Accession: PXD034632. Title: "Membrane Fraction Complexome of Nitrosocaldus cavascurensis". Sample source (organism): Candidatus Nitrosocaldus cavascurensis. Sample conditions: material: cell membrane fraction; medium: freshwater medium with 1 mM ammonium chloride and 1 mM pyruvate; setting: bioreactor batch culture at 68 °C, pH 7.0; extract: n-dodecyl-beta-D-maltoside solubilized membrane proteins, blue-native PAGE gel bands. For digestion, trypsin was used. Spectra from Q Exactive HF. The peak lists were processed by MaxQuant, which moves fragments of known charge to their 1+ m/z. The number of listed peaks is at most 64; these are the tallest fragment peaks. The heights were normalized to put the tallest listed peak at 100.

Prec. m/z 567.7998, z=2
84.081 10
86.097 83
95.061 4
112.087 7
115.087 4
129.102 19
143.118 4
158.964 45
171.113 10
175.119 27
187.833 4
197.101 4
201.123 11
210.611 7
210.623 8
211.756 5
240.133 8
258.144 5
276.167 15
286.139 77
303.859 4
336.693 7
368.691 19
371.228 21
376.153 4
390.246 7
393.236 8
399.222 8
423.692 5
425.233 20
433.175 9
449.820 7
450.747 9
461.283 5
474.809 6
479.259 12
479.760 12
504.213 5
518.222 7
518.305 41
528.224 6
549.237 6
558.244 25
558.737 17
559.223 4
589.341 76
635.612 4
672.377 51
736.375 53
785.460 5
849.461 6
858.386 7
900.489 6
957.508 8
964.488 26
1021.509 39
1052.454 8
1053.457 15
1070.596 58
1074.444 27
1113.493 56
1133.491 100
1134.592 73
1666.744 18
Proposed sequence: LGDIM[Oxidation]AGASKR, probability 0.99
Mods: oxidation on M5 | Formula: C46H83N15O16S | Monoisotopic mass: 1133.5863 Da | Mass error: -1.1 ppm | Matched intensity: 57% | Backbone bonds with an ion: 9 of 10 | From protein: CARDB domain-containing protein (NCAV_1626, A0A2K5AT44) | Precursor neutral mass: 1133.585 Da
Peak labels:
84.081 10 immonium K-NH3
86.097 83 immonium L/I
95.061 4 ?
112.087 7 immonium R-NH3
115.087 4 ?
129.102 19 ?
143.118 4 a2
158.964 45 ?
171.113 10 b2
175.119 27 y1
187.833 4 ?
197.101 4 ?
201.123 11 ?
210.611 7 ?
210.623 8 ?
211.756 5 ?
240.133 8 ?
258.144 5 a3
276.167 15 ?
286.139 77 b3
303.859 4 ?
336.693 7 y7-CH4SO++
368.691 19 y7++
371.228 21 a4
376.153 4 internal-DIM[Oxidation]
390.246 7 y3
393.236 8 y8-CH4SO++
399.222 8 b4
423.692 5 ?
425.233 20 y8++
433.175 9 internal-GDIM[Oxidation]
449.820 7 ?
450.747 9 ?
461.283 5 y4
474.809 6 ?
479.259 12 ?
479.760 12 ?
504.213 5 ?
518.222 7 ?
518.305 41 y5
528.224 6 ?
549.237 6 ?
558.244 25 ?
558.737 17 ?
559.223 4 ?
589.341 76 y6
635.612 4 ?
672.377 51 y7-CH4SO
736.375 53 y7
785.460 5 y8-CH4SO
849.461 6 y8
858.386 7 ?
900.489 6 y9-CH4SO
957.508 8 y10-CH4SO
964.488 26 y9
1021.509 39 y10
1052.454 8 ?
1053.457 15 ?
1070.596 58 ?
1074.444 27 ?
1113.493 56 ?
1133.491 100 ?
1134.592 73 p
1666.744 18 ?